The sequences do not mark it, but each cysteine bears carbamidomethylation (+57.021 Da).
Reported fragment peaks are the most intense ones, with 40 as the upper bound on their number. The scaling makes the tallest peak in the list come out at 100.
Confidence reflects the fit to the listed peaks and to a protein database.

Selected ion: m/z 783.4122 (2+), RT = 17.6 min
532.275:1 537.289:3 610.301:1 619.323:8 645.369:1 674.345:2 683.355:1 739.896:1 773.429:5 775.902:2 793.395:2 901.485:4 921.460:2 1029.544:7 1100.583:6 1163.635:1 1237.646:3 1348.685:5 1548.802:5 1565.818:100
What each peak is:
mz,ion
532.275,y4
645.369,y5
773.429,y6
901.485,y7
1029.544,y8
1100.583,y9
1237.646,y10
619.323,y10++
683.355,y11++
739.896,y12++
537.289,b5
793.395,b7
921.460,b8
1348.685,y11-NH3
674.345,y11-H2O++
1565.818,precursor
Peptide call: SLQHAQQQLEEVR 0.99
Molecular formula: C65H108N22O23
Precursor error: +9.0 ppm
Share of listed intensity explained: 94%
Bonds covered: 9 of 12
Protein: Differentially expressed in FDCP 6 (Def6, Q8C2K1)
Position in protein: 504-516
Measured neutral mass: 1564.810 Da
Order not shown by the fragments: E10-R13

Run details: Taxonomy: Mus musculus. Conditions of this sample: extract: SDS-PAGE lane, in-gel tryptic digest. Digestion was done with trypsin. The instrument used was timsTOF Pro.